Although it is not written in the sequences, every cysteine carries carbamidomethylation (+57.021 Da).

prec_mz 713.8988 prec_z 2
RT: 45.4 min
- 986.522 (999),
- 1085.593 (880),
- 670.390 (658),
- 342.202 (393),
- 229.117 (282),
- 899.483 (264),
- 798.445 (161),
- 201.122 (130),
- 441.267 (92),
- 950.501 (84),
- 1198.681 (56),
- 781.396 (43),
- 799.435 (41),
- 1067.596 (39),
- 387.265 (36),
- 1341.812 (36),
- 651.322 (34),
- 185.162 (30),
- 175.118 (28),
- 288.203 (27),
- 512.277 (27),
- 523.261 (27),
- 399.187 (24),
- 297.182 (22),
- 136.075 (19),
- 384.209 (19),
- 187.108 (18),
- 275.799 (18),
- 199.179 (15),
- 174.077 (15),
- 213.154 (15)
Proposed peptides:
1. DLIVSTQPGEVIR [99%]
Mods: none | Elemental formula: C62H107N17O21 | Precursor mass error: +0.2 ppm | Bond coverage: 9 of 12 | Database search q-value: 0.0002 | Protein: DnaJ-like-2, isoform A (Droj2, Q9VFV9) | Location: 290-302 | Taxon: Drosophila melanogaster | Precursor neutral mass: 1425.783 Da
Peaks accounted for:
- 986.522 (999) [y9],
- 1085.593 (880) [y10],
- 670.390 (658) [y6],
- 342.202 (393) [b3],
- 229.117 (282) [b2],
- 899.483 (264) [y8],
- 798.445 (161) [y7],
- 201.122 (130) [a2],
- 441.267 (92) [b4],
- 950.501 (84) [unknown],
- 1198.681 (56) [y11],
- 781.396 (43) [unknown],
- 799.435 (41) [unknown],
- 1067.596 (39) [y10-H2O],
- 387.265 (36) [y3],
- 1341.812 (36) [unknown],
- 651.322 (34) [unknown],
- 185.162 (30) [unknown],
- 175.118 (28) [y1],
- 288.203 (27) [y2],
- 512.277 (27) [unknown],
- 523.261 (27) [unknown],
- 399.187 (24) [unknown],
- 297.182 (22) [unknown],
- 136.075 (19) [unknown],
- 384.209 (19) [unknown],
- 187.108 (18) [internal VS],
- 275.799 (18) [unknown],
- 199.179 (15) [unknown],
- 174.077 (15) [unknown],
- 213.154 (15) [unknown]

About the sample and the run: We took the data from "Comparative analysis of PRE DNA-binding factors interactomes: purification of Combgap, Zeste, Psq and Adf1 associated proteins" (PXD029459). Organism of origin: Drosophila melanogaster. The sample: strain: S2 cells; material: nuclear extract; extract: immunoprecipitation eluate. The sample was digested using trypsin. Note that the instrument was Orbitrap Fusion Lumos.